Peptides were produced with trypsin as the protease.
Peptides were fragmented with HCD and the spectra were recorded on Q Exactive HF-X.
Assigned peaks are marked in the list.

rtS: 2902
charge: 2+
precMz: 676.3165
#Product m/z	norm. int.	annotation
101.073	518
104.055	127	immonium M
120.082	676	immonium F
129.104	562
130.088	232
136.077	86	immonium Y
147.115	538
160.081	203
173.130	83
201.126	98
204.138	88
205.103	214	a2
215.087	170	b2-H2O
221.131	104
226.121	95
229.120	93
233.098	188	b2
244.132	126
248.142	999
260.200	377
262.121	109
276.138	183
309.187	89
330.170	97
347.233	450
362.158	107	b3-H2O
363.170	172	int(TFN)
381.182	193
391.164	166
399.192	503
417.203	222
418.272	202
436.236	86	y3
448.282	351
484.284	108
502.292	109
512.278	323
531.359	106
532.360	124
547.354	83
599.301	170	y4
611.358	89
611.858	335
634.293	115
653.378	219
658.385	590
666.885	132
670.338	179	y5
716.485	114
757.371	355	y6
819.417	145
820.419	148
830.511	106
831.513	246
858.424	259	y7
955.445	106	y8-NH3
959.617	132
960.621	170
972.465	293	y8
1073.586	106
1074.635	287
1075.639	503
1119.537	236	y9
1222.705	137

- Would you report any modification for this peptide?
  No modification to report.

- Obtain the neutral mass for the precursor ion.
  In daltons, 1350.618, from (m/z − 1.00728) × 2.

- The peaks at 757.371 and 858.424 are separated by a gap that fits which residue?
  With a residue mass of 101.048, threonine (T) matches the gap of 101.053.

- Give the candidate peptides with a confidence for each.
  1. MTFNTSAYFNR	0.99